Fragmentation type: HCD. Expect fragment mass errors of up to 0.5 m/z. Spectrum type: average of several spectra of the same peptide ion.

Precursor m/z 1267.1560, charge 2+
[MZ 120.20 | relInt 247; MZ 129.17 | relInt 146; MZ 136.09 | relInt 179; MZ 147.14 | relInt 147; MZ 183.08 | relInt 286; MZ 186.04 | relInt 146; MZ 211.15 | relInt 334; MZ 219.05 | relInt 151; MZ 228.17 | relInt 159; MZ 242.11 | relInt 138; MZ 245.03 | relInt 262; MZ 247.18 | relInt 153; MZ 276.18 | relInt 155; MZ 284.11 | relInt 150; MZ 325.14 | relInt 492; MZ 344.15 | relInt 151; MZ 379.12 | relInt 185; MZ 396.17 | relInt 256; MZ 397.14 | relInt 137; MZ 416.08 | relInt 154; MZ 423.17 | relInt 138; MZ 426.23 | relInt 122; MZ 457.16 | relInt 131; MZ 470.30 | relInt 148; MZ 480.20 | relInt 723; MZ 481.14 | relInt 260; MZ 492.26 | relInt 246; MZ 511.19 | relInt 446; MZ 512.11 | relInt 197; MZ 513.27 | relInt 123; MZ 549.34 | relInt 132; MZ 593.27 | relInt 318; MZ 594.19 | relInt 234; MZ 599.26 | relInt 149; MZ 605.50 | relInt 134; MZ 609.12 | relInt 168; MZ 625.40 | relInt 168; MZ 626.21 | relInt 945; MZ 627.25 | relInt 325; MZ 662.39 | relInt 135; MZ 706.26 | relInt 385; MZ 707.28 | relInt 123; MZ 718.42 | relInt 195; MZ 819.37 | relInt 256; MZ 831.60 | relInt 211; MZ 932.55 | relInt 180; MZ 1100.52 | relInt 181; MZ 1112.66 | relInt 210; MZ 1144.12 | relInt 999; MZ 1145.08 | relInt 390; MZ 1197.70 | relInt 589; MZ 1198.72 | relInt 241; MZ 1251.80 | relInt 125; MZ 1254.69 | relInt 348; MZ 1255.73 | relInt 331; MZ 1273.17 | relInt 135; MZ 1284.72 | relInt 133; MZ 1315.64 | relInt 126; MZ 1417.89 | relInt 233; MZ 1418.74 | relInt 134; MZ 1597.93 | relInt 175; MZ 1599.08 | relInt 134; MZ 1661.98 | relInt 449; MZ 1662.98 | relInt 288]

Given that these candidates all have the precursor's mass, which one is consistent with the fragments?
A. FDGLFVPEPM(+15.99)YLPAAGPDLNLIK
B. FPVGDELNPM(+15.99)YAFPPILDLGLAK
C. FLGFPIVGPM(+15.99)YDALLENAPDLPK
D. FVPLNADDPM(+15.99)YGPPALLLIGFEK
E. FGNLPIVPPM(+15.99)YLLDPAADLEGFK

Answer: D
b and y ions matched to peaks: 1 for A, 8 for B, 2 for C, 19 for D and 4 for E.

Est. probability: 0.99
Peak annotations: 1144.12 y21^2+ | 480.20 y4 | 1197.70 y11 | 1661.98 y15 | 706.26 y6 | 1254.69 y12 | 1255.73 y12 13C | 593.27 y5 | 1662.98 y15 13C | 481.14 y4 13C | 819.37 y7 | 1198.72 y11 13C | 1417.89 y13 | 831.60 y15^2+ | 1100.52 y10 | 932.55 y8 | 136.09 imm Y | 625.40 b6-NH3 | 276.18 y2 | 247.18 b2 | 344.15 b3 | 219.05 a2 | 599.26 y11^2+ | 147.14 y1 | 423.17 y3 | 1418.74 y13 13C | 457.16 b4 | 707.28 y6 13C